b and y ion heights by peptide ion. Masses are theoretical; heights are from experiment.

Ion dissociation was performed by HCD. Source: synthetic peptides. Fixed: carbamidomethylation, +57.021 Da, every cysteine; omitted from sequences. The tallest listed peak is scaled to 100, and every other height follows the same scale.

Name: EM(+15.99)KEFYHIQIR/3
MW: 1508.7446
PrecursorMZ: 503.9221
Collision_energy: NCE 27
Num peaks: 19
175.119 13 y1+
265.176 7 y4++
277.085 7 b2+
288.203 8 y2+
333.706 44 y5++
415.238 15 y6++
416.262 70 y3+
488.772 35 y7++
491.210 7 b7++
529.346 100 y4+
547.752 2 b8++
553.293 41 y8++
617.341 81 y9++
666.405 25 y5+
668.324 2 b10++
690.858 3 y10++
829.468 4 y6+
976.536 3 y7+
1105.579 1 y8+

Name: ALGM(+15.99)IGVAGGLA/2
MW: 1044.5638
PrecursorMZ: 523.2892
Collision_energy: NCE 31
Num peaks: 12
185.128 17 b2+
203.139 43 y2+
242.150 12 b3+
317.182 12 y4+
388.219 14 y5+
389.185 28 b4+
502.269 15 b5+
559.291 19 b6+
658.359 44 b7+
729.396 13 b8+
786.418 11 b9+
843.439 100 b10+

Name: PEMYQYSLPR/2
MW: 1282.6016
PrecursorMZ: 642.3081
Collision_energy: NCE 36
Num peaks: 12
175.119 9 y1+
227.103 100 b2+
272.172 24 y2+
358.143 25 b3+
385.256 7 y3+
472.288 20 y4+
521.206 4 b4+
635.351 42 y5+
763.410 41 y6+
926.473 58 y7+
1057.514 73 y8+
1186.556 38 y9+

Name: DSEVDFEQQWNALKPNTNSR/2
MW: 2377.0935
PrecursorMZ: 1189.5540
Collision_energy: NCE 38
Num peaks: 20
175.119 8 y1+
203.066 6 b2+
262.151 4 y2+
332.109 18 b3+
376.194 5 y3+
431.177 9 b4+
477.242 5 y4+
546.204 7 b5+
591.284 5 y5+
688.337 100 y6+
693.273 4 b6+
816.432 25 y7+
822.315 2 b7+
916.956 1 y15++
929.516 12 y8+
1000.553 11 y9+
1078.432 1 b9+
1114.596 14 y10+
1300.676 9 y11+
1428.734 2 y12+

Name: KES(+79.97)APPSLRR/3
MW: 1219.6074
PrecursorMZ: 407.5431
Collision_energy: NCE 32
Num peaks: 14
175.119 33 y1+
222.656 2 y3++
258.145 10 b2+
266.172 2 y4++
314.698 17 y5++
331.220 2 y2+
363.224 100 y6++
398.743 40 y7++
444.304 2 y3+
482.242 2 y8++
496.180 2 b4+
531.336 6 y4+
628.389 31 y5+
725.442 9 y6+

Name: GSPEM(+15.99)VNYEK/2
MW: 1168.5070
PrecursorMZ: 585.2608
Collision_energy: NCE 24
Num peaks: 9
145.061 2 b2+
147.113 1 y1+
513.234 100 y8++
553.262 3 y4+
556.750 1 y9++
652.330 1 y5+
799.365 2 y6+
928.408 2 y7+
1025.461 3 y8+

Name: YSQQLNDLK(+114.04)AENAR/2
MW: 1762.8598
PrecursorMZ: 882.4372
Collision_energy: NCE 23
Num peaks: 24
175.119 9 y1+
246.156 11 y2+
360.199 27 y3+
379.161 11 b3+
489.242 30 y4+
507.220 36 b4+
560.279 88 y5+
620.304 35 b5+
693.360 18 y11++
734.347 15 b6+
757.390 52 y12++
800.906 42 y13++
802.417 52 y6+
849.374 17 b7+
915.501 44 y7+
962.458 14 b8+
1030.528 36 y8+
1144.571 100 y9+
1204.596 50 b9+
1257.655 56 y10+
1275.633 15 b10+
1385.713 27 y11+
1404.675 18 b11+
1589.755 6 b13+

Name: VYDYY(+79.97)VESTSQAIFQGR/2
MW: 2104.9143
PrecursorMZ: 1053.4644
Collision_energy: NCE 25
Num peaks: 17
232.140 12 y2+
360.199 19 y3+
378.166 17 b3+
507.267 100 y4+
541.229 9 b4+
620.352 21 y5+
691.389 35 y6+
784.259 35 b5+
819.447 10 y7+
883.327 16 b6+
906.479 59 y8+
1007.527 47 y9+
1012.370 13 b7+
1094.559 84 y10+
1223.601 72 y11+
1322.670 76 y12+
1565.700 17 y13+

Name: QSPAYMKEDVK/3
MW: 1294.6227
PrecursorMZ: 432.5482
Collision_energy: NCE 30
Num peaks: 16
147.113 44 y1+
216.098 7 b2+
246.181 100 y2+
309.676 2 y5++
375.197 7 y6++
456.728 16 y7++
490.251 20 y4+
492.247 25 y8++
540.773 50 y9++
575.266 4 b10++
584.289 7 y10++
618.346 27 y5+
749.386 25 y6+
912.450 18 y7+
935.429 1 b8+
983.487 13 y8+

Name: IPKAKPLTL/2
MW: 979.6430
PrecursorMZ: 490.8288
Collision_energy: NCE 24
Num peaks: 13
132.102 1 y1+
211.144 5 b2+
233.150 4 y2+
339.239 2 b3+
385.760 18 y7++
425.281 11 b8++
434.287 100 y8++
443.286 2 y4+
538.371 1 b5+
642.419 4 y6+
748.508 2 b7+
770.513 7 y7+
867.566 4 y8+

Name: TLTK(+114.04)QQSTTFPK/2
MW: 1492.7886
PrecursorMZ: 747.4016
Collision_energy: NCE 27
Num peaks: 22
147.113 4 y1+
215.139 18 b2+
244.166 72 y2+
316.187 8 b3+
391.234 16 y3+
492.282 8 y4+
558.325 10 b4+
589.812 23 y9++
593.329 11 y5+
640.336 100 y10++
680.361 23 y6+
686.383 9 b5+
696.878 9 y11++
808.420 29 y7+
814.442 6 b6+
901.474 3 b7+
936.479 52 y8+
1002.521 3 b8+
1103.569 4 b9+
1178.616 21 y9+
1250.638 18 b10+
1279.664 32 y10+

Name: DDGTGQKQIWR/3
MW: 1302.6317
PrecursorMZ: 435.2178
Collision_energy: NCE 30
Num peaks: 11
175.119 17 y1+
231.061 37 b2+
361.198 46 y2+
365.722 8 y5++
458.262 42 y7++
474.282 42 y3+
508.785 25 y8++
537.296 100 y9++
594.810 25 y10++
602.341 40 y4+
730.436 21 y5+

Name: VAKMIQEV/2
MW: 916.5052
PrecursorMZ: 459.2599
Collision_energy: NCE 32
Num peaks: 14
118.086 100 y1+
171.113 38 b2+
247.129 11 y2+
299.208 25 b3+
336.199 8 b6++
375.187 13 y3+
430.248 69 b4+
488.271 3 y4+
543.332 48 b5+
619.312 3 y5+
671.391 31 b6+
747.407 43 y6+
800.433 30 b7+
818.444 46 y7+

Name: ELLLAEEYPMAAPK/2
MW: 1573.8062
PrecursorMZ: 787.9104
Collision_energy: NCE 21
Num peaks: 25
147.113 2 y1+
243.134 32 b2+
244.166 32 y2+
315.203 22 y3+
356.218 53 b3+
386.240 5 y4+
469.302 28 b4+
517.280 1 y5+
540.339 26 b5+
553.763 2 y10++
610.305 10 y11++
614.333 41 y6+
666.847 27 y12++
669.382 15 b6+
777.396 41 y7+
798.424 14 b7+
906.439 38 y8+
961.488 17 b8+
1035.482 75 y9+
1106.519 100 y10+
1189.581 1 b10+
1219.603 44 y11+
1260.618 42 b11+
1331.655 14 b12+
1332.687 12 y12+